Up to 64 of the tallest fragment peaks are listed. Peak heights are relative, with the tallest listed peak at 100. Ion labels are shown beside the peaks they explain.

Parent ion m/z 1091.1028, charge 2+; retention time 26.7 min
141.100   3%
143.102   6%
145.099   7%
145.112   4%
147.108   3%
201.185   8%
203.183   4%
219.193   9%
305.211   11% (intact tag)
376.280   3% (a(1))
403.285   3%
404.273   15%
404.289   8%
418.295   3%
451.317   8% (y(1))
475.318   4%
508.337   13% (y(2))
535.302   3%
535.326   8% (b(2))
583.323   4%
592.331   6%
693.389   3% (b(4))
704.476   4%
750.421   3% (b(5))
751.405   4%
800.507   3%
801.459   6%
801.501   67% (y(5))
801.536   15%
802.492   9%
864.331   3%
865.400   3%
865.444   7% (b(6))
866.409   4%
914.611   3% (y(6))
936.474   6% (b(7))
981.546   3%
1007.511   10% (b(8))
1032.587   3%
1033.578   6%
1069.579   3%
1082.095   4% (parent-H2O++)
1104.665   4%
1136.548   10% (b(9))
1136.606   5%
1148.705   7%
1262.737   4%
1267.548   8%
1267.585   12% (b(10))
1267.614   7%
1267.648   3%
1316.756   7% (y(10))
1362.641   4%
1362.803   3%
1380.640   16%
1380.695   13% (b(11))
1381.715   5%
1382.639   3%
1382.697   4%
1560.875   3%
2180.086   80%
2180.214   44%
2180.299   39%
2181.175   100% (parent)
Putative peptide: (+304.21)-VMGTGDAAEMIPPVGK(+304.21)
Confidence in the match: 99%
Runners-up: nothing close
Monoisotopic mass: 2180.1795 Da
Precursor mass error: +5.3 ppm
Intensity explained: 42%
Cleavages seen: 11 of 15
Observed mass: 2180.191 Da
Order not fixed by the main ion series: V1-M2, G3-T4, P12-V14

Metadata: This sample is of Arachis hypogaea origin. The sample was digested using trypsin. Measurements were performed with TripleTOF 5600 as the instrument.